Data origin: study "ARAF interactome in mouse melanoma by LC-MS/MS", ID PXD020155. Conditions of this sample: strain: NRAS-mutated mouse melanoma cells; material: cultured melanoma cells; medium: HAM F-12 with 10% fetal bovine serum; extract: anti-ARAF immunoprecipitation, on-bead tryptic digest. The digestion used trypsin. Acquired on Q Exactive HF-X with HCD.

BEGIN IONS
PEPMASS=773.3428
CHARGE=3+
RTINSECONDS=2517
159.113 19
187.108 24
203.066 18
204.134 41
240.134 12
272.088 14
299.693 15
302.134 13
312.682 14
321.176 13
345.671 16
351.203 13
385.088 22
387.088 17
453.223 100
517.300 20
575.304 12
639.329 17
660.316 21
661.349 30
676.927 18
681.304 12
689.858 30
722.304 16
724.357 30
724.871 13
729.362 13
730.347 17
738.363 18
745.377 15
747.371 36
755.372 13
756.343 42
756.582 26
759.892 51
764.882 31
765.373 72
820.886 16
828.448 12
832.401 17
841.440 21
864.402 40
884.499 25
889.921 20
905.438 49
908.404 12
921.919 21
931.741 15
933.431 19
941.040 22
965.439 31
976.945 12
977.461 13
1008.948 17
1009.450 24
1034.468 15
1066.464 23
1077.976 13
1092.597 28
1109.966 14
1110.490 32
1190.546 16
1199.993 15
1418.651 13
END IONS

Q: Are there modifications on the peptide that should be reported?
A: Yes, the peptide bears oxidation on M8.

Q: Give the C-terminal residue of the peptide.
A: Lysine, symbol K.

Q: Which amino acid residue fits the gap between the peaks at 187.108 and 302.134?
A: The residue mass of aspartate (D) is 115.027, which matches the gap of 115.026.

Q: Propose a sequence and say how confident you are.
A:
* VSDSSDSM[Oxidation]DTGAGSIREAGGAFGK (0.99)

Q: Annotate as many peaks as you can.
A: {"a2": 159.113, "b2": 187.108, "y2": 204.134, "y5++": 240.134, "b3": 302.134, "y3": 351.203, "y12++": 575.304, "y14++": 639.329, "y15++": 689.858, "y16-H2O++": 738.363, "y16++": 747.371, "y17++": 820.886, "y18-CH4SO++": 832.401, "y18++": 864.402, "y19-CH4SO++": 889.921, "y19++": 921.919, "y20-CH4SO++": 933.431, "y20++": 965.439, "y21-CH4SO++": 976.945, "y21++": 1008.948, "y21++ M+1": 1009.450, "y22-CH4SO++": 1034.468, "y22++": 1066.464}

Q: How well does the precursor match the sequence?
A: Referenced to the computed m/z of 773.3449, the error is -2.7 ppm.